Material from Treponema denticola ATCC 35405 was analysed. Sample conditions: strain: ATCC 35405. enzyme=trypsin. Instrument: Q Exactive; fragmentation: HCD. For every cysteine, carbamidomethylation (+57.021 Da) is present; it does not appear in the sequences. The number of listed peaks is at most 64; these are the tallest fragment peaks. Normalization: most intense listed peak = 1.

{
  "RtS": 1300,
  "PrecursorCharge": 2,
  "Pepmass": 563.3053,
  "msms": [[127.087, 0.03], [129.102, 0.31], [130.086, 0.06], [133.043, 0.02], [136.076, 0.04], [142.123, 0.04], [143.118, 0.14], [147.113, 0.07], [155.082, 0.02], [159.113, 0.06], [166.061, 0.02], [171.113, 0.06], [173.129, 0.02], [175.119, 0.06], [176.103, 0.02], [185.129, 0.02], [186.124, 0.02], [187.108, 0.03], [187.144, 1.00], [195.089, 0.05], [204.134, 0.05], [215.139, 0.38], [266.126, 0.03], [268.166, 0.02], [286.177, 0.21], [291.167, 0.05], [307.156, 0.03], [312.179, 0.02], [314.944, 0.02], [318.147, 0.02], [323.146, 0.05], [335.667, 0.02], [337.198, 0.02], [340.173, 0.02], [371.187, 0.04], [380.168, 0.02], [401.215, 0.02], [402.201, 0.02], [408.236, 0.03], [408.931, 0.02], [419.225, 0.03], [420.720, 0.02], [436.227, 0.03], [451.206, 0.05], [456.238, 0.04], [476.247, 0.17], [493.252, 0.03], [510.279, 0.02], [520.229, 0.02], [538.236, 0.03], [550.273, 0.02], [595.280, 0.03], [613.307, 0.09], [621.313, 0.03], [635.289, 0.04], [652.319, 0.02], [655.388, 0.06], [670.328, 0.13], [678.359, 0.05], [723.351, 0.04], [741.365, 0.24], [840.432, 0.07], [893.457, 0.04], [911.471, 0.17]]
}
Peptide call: TIAVAGHGQSGK [almost certain]
Molecular formula: C47H80N16O16
Calculated mass: 1124.5938 Da
Bonds covered: 10 of 11
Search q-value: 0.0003
Protein match: Elongation factor G (TDE_0947, Q73P52)
Taxon: Treponema denticola
Fragment annotation: 147.113: y1, 204.134: y2, 291.167: y3, 419.225: y4, 476.247: y5, 613.307: y6, 307.156: y6²⁺, 670.328: y7, 335.667: y7²⁺, 741.365: y8, 371.187: y8²⁺, 840.432: y9, 420.720: y9²⁺, 911.471: y10, 456.238: y10²⁺, 215.139: b2, 286.177: b3, 129.102: y1-H2O, 130.086: y1-NH3, 186.124: y2-H2O, 187.108: y2-NH3, 401.215: y4-H2O, 402.201: y4-NH3, 652.319: y7-H2O, 723.351: y8-H2O, 893.457: y10-H2O, 268.166: b3-H2O, 187.144: a2, 143.118: internal-AV-CO, 171.113: internal-AV, 185.129: internal-IA, 195.089: internal-GH, 266.126: internal-AGH, 323.146: internal-HGQ, 380.168: internal-GHGQ